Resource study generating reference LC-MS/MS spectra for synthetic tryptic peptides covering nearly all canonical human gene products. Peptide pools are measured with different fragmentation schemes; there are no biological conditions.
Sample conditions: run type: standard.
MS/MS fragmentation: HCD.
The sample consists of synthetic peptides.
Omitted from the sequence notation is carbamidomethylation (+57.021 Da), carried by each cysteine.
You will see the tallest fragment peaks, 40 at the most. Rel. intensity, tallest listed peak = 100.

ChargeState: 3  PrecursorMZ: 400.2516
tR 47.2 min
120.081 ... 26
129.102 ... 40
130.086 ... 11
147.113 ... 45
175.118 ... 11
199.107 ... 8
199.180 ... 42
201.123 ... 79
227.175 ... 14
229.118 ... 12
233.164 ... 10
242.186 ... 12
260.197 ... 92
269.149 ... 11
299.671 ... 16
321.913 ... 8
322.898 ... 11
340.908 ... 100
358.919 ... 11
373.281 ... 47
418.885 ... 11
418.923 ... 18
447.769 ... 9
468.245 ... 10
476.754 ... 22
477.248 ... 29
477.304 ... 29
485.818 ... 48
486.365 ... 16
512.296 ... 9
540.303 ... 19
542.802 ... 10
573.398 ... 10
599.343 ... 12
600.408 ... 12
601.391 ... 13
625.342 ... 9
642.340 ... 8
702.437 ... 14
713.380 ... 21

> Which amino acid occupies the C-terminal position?
Lysine (K).

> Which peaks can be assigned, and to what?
{"y1": 147.113, "y2": 260.197, "y3": 373.281, "y4": 486.365, "y5": 600.408, "y8^2": 485.818, "b2": 229.118, "b5": 599.343, "b6": 713.380, "y1-18": 129.102, "y1-17": 130.086, "y2-18": 242.186, "y8-17^2": 477.304, "a2": 201.123, "internal-LI-28": 199.180, "internal-LI": 227.175}

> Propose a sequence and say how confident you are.
DIKLENLIIK [very high, 99%]

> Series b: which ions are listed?
b2, b5 and b6.

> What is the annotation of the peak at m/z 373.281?
Assignment for m/z 373.281: y3, i.e. the last 3 residues (IIK), charge 1+.

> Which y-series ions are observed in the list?
y1, y2, y3, y4, y5 and y8.